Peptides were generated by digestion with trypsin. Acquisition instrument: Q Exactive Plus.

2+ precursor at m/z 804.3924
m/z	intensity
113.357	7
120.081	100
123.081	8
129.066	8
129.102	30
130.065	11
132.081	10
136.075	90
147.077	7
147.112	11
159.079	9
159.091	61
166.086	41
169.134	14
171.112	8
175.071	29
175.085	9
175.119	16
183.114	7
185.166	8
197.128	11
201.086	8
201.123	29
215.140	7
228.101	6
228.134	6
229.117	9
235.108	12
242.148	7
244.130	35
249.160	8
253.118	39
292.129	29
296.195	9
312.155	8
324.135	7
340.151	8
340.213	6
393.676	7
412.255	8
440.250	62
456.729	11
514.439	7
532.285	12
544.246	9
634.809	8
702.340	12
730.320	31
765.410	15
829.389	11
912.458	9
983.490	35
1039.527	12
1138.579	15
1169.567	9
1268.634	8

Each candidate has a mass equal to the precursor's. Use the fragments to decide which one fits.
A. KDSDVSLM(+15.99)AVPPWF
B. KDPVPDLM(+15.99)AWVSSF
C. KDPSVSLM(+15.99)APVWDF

The peptide is KDPVPDLM(+15.99)AWVSSF (B). Matched ions (b and y): 2 for A, 11 for B and 2 for C.

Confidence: very high
Assigned peaks: 120.081: immonium F | 147.077: int. SS-28 | 159.091: immonium W | 166.086: y1 | 169.134: int. PV-28 | 175.071: int. SS | 197.128: int. PV | 201.123: int. DL-28 | 229.117: int. DL | 235.108: y2-18 | 244.130: b2 | 253.118: y2 | 312.155: int. DPV | 340.151: y3 | 412.255: a4 | 440.250: b4 | 456.729: b8^2 | 544.246: int. PDLM(+15.99)A | 730.320: int. PDLM(+15.99)AW | 765.410: b7 | 912.458: b8 | 983.490: b9 | 1169.567: b10 | 1268.634: b11